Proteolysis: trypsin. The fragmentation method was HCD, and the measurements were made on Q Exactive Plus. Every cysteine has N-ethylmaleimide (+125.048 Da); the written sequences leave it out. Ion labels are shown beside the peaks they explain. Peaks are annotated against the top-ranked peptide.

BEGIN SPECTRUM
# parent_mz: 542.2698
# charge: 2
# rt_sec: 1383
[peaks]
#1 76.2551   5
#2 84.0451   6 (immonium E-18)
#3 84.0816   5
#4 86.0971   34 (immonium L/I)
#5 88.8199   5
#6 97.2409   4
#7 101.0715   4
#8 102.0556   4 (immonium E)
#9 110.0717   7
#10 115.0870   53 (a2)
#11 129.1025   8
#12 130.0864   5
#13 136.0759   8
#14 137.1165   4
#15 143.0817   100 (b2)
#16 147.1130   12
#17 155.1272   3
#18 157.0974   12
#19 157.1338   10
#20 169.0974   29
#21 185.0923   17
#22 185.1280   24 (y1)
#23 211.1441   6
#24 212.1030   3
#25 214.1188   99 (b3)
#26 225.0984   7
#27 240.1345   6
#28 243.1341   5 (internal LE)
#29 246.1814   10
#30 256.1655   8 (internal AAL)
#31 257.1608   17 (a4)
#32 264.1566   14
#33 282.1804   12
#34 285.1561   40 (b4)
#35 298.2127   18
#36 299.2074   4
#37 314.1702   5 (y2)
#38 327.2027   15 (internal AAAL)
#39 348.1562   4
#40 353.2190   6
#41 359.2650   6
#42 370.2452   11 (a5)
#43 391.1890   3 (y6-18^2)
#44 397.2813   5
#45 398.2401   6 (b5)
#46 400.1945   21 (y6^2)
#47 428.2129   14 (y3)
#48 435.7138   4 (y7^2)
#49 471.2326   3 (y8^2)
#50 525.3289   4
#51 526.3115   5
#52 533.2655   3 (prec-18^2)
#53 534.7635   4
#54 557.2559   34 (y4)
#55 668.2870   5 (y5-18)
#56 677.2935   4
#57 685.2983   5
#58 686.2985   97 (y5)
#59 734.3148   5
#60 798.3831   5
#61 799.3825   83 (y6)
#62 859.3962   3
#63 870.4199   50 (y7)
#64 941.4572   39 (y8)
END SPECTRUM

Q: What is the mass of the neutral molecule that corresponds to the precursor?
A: The expression (m/z − 1.00728) × 2 evaluates to 1082.525 Da.

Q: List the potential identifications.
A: AAAALEENER(+10)
Chance of being right: 0.99

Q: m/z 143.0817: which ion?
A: That peak, m/z 143.0817, is b2: the first 2 residues (AA), charge 1+.